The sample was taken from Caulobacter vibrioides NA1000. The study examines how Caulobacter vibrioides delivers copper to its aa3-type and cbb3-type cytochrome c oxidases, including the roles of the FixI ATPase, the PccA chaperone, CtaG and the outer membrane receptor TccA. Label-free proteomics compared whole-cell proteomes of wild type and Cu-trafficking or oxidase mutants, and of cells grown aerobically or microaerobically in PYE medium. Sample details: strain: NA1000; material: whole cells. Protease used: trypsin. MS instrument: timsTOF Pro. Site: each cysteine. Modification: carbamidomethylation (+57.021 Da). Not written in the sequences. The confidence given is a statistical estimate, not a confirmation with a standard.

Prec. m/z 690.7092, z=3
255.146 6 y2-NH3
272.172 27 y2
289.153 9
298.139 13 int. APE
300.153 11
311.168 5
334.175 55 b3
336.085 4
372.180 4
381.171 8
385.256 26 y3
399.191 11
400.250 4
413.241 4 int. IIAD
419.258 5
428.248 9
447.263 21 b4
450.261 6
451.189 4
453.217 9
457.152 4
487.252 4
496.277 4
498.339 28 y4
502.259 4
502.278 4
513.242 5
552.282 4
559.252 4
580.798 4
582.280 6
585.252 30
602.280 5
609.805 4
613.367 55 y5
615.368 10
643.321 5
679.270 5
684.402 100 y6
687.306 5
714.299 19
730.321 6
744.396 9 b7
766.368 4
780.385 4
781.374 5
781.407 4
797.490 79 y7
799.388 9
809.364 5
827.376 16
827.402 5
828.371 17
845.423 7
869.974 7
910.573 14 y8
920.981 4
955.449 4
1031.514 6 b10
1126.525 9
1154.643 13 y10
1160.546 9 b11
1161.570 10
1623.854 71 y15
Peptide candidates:
* GLYIAPETADEIIADLIPR (leaning)
* GLYIPAETADEIIADLIPR (doubtful)
Another sequence also explains some of the peaks.